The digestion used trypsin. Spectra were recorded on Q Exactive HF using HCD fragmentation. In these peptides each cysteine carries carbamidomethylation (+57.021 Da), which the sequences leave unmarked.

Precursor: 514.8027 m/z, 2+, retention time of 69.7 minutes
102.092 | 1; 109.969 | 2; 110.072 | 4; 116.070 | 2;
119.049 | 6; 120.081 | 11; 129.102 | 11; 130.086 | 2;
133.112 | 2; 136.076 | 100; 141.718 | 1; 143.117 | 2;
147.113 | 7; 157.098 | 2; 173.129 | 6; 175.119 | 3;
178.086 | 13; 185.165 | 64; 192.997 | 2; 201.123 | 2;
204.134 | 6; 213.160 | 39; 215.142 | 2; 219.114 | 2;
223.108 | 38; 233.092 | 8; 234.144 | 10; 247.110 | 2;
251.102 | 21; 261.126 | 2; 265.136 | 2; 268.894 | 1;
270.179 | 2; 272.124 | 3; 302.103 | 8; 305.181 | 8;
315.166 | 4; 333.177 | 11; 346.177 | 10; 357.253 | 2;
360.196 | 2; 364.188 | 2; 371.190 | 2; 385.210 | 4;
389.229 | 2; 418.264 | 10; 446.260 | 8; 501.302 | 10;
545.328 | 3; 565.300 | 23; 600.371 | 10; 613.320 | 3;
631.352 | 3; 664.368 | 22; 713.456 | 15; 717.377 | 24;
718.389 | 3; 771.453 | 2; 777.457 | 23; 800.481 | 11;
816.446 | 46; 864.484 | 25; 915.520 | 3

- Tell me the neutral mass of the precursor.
  (m/z − 1.00728) × 2 = 1027.591 Da.

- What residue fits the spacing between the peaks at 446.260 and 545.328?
  The residue matching the gap of 99.068 is valine (V), residue mass 99.068.

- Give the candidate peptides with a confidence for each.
  LVVGDVIEGK
Match probability: 0.99

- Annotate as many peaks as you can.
  y(1)-H2O 129.102
y(1)-NH3 130.086
y(1) 147.113
a(2) 185.165
y(2) 204.134
b(2) 213.160
int(VGD) 272.124
y(3)-H2O 315.166
y(3) 333.177
int(VVGD) 371.190
int(GDVI) 385.210
y(4) 446.260
y(5) 545.328
y(7) 717.377
y(8) 816.446
b(9)-H2O 864.484
y(9) 915.520
Likely interfering peptide: YSLVM(+15.99)LASK [z=2] - y(2) 234.144, b(2) 251.102, y(3) 305.181, b(3) 364.188, y(4) 418.264, y(5) 565.300, y(6) 664.368, y(7) 777.457